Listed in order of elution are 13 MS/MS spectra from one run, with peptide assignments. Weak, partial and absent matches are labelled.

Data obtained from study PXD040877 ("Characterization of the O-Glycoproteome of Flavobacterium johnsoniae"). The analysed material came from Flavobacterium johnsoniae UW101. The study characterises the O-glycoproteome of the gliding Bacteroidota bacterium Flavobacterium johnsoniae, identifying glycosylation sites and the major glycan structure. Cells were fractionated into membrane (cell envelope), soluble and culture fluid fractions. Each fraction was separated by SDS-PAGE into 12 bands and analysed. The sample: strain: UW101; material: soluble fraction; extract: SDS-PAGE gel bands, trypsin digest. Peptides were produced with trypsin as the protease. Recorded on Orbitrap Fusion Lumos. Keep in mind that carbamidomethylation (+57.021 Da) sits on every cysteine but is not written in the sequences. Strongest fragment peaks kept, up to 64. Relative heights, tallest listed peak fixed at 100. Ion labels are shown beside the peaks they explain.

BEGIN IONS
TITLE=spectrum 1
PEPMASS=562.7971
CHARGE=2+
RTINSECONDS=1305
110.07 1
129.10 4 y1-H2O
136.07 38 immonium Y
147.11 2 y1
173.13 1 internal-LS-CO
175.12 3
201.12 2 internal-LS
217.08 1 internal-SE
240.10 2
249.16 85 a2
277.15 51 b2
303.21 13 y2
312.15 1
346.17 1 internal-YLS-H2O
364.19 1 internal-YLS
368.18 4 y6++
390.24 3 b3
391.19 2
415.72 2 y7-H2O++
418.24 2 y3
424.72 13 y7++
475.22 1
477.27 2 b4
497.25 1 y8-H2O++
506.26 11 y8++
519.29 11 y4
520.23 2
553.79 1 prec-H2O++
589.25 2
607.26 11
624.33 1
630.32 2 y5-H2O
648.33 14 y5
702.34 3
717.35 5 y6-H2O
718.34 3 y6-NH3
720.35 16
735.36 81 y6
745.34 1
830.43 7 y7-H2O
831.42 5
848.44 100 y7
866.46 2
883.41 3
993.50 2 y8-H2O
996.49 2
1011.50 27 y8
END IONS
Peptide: IYLSETDRK, probability 99%

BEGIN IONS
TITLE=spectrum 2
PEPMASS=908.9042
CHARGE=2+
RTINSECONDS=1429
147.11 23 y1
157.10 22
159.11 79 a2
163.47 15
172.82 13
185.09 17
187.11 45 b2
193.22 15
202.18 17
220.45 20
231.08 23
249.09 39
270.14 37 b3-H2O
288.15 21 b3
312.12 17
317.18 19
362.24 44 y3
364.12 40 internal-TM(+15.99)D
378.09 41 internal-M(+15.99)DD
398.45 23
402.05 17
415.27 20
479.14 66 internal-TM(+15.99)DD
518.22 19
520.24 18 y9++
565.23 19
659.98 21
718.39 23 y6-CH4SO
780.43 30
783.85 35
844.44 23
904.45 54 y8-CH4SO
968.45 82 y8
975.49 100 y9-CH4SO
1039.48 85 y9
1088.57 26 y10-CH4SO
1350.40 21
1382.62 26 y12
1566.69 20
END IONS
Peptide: SVTM(+15.99)DDIAGEM(+15.99)CISKK, probability 90%

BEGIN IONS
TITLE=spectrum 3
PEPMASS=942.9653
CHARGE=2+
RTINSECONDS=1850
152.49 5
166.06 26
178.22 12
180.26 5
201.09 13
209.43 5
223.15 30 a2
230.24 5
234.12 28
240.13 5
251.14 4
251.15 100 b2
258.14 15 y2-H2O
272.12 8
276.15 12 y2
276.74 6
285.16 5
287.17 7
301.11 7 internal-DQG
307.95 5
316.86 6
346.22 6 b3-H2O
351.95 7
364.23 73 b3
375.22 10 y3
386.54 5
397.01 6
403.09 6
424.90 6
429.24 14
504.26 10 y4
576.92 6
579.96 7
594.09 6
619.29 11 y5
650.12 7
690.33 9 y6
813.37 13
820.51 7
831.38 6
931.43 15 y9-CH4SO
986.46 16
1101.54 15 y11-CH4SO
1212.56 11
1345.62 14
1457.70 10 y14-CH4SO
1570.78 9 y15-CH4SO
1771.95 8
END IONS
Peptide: IHIIDQGLGM(+15.99)TADEVEK, probability 90%

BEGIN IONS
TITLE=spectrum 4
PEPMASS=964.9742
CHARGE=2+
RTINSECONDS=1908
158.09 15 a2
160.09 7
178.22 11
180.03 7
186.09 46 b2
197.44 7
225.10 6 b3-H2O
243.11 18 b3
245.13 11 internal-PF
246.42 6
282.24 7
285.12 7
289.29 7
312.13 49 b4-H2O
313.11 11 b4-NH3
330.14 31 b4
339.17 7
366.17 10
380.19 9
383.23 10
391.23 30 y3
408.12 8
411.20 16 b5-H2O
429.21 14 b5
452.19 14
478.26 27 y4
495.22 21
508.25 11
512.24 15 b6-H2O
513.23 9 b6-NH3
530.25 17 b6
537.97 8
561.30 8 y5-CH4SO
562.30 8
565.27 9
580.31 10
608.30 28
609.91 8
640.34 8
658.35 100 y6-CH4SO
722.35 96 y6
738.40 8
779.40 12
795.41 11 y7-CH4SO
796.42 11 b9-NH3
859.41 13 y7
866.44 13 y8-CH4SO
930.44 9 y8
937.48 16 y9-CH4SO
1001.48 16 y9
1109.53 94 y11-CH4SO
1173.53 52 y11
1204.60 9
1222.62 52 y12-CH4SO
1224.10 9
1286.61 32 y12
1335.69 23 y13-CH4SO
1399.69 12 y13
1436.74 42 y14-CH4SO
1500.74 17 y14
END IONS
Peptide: NAGSVTLIGDAAHPM(+15.99)SPFK, probability 99%

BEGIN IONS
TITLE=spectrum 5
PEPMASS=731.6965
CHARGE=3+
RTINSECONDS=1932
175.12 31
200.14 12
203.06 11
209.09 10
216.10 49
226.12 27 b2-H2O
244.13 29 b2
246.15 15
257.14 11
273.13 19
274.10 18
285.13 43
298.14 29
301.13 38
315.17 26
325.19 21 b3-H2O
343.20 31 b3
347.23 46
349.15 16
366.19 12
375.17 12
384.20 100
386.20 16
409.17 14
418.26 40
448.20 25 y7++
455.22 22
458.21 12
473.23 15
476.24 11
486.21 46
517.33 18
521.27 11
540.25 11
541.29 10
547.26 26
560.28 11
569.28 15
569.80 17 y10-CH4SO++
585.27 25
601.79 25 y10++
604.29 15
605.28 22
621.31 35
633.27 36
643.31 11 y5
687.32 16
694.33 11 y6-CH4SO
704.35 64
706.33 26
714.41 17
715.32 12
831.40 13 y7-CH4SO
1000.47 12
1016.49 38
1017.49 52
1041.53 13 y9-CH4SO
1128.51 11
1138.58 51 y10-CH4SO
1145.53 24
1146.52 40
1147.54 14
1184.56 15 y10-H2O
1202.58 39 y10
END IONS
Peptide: DKVISEGYVPPIHDFTM(+15.99)TK, probability 90%

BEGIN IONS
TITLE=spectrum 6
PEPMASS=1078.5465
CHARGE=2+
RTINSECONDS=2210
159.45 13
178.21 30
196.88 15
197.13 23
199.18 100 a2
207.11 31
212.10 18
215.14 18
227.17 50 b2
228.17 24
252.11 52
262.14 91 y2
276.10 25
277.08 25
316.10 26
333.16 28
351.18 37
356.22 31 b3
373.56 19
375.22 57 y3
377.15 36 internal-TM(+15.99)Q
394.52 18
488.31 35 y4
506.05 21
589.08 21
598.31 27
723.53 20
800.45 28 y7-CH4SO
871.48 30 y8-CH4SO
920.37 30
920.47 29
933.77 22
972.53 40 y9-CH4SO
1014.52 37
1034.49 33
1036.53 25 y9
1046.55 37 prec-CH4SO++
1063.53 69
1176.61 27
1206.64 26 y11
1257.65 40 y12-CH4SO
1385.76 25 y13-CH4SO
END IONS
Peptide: LIEM(+15.99)GFKDGITATM(+15.99)QILDK, probability 90%

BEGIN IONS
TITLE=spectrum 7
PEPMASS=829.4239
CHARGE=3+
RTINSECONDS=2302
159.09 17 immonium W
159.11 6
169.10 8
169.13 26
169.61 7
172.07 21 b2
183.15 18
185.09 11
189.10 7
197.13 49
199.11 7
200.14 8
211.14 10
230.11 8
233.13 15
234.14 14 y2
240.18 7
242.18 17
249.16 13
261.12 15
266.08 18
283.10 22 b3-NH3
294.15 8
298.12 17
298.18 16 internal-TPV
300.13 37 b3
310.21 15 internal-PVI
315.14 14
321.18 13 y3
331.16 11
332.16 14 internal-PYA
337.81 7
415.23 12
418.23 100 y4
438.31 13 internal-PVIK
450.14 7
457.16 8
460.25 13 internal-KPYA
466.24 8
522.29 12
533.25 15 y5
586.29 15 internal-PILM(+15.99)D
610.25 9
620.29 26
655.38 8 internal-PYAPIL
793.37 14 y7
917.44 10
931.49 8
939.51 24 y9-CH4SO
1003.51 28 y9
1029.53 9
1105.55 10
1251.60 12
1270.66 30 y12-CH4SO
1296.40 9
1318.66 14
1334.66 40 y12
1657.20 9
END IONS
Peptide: NGQWQTPVIKPYAPILM(+15.99)DPSSK, probability 90%

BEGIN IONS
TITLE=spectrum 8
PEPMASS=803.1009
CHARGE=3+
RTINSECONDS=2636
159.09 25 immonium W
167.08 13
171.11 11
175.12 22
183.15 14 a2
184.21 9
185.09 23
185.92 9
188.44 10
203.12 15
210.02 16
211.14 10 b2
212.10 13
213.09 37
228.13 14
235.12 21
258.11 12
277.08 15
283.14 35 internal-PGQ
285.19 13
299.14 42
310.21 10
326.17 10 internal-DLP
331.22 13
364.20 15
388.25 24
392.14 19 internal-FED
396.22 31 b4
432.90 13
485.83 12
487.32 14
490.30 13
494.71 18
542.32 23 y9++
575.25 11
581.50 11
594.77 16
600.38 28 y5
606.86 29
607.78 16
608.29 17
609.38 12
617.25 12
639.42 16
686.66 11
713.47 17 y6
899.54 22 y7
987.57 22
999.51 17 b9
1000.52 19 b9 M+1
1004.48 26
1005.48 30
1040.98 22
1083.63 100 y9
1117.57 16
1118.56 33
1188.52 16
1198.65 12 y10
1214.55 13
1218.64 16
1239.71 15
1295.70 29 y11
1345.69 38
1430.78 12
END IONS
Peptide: LPGQLVFEDLPDPSWISRPLK, probability 90%

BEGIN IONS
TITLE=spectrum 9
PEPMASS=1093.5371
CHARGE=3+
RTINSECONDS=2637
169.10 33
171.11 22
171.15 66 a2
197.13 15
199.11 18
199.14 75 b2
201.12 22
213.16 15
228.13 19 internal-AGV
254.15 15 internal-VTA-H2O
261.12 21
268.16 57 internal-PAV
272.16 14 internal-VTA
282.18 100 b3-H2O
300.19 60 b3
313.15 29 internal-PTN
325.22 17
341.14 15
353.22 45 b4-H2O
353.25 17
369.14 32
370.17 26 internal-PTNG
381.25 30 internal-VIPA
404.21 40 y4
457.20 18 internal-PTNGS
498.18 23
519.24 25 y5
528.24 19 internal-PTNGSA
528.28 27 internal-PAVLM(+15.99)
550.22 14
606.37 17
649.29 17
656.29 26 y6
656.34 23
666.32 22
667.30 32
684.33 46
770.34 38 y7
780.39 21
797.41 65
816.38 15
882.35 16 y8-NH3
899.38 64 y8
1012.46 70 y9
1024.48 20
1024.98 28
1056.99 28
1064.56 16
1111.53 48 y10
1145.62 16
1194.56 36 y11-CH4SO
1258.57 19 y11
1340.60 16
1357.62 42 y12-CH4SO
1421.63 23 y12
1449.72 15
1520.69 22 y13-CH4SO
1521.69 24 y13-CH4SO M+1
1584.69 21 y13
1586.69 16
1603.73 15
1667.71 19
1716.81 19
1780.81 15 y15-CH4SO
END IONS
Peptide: VVTAPTNGSAGVIPAVLM(+15.99)YYM(+15.99)VIENHDAGEK, probability 90%

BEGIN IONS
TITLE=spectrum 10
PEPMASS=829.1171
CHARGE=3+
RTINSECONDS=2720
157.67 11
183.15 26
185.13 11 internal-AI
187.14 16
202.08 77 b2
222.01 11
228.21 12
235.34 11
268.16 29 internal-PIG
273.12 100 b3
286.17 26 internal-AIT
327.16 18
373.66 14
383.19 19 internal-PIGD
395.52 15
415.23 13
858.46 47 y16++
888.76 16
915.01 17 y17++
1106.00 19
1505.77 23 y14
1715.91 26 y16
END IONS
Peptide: SNAVAITLPIGDEADFKGIVDLVK, probability 60%

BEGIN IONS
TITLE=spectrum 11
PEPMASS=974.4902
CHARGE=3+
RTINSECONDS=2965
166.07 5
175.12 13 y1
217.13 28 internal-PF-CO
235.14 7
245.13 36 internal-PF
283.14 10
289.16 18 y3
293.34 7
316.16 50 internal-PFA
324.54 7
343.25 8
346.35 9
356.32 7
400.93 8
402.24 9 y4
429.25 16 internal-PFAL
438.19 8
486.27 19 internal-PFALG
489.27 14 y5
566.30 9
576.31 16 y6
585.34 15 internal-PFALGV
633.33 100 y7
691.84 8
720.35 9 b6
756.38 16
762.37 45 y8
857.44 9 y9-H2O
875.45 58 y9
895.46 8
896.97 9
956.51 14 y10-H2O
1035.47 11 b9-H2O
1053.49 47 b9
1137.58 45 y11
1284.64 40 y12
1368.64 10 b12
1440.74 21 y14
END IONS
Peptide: VFDKTEM(+15.99)SVPFALGVFYVIEGSSLGGR, probability 99%

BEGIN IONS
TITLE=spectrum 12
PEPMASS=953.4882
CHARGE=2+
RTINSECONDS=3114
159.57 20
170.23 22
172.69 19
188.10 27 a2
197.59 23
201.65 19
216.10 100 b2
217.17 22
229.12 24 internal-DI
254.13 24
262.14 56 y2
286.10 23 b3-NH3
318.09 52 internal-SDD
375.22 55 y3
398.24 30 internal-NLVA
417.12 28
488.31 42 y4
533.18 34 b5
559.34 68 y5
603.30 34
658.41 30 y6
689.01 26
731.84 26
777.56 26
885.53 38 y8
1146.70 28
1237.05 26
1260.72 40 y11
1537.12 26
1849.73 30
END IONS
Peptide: TNSDDIDFINLVALLDK, probability 99%

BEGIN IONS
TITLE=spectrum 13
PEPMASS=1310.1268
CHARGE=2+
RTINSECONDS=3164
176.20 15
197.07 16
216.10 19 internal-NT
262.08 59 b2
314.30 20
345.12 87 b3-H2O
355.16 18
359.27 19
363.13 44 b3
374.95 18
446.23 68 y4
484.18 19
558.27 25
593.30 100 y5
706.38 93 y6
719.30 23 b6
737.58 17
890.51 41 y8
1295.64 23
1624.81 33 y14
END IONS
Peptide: M(+15.99)NTINEYLSLEEFEAIIFGNQK, probability 90%